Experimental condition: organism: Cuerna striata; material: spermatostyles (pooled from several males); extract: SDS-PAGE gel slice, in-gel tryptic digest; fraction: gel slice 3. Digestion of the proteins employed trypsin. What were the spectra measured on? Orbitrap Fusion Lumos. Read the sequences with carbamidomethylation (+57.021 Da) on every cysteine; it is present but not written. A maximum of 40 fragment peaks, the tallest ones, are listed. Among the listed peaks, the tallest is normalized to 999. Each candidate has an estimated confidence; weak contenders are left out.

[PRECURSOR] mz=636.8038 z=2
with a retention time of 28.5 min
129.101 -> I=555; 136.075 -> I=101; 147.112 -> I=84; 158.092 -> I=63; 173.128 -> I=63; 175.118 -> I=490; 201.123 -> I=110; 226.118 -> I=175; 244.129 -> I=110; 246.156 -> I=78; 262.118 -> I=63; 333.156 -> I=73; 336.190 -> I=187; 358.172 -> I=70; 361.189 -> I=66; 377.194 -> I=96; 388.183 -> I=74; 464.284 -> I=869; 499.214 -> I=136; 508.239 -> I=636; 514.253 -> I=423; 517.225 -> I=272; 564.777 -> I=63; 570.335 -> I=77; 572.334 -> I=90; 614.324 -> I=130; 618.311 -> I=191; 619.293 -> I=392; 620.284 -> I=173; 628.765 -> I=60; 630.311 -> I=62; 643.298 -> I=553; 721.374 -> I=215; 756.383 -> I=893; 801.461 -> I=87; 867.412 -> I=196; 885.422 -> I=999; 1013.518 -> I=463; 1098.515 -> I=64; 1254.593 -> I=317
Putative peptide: SGDKEIEHMAR
Certainty: high, 99%
Chemical formula: C51H85N17O19S
From protein: Uncharacterized protein (g.22826, A0A1B6GFY3)
Position in protein: 382-392
Fragment ions: 158.092 y_1-NH3, 175.118 y_1, 244.129 internal-DK, 246.156 y_2, 377.194 y_3, 388.183 b_4, 499.214 b_5-H2O, 514.253 y_4, 517.225 b_5, 564.777 y_9^2+, 630.311 b_6, 643.298 y_5, 756.383 y_6, 867.412 y_7-H2O, 885.422 y_7, 1013.518 y_8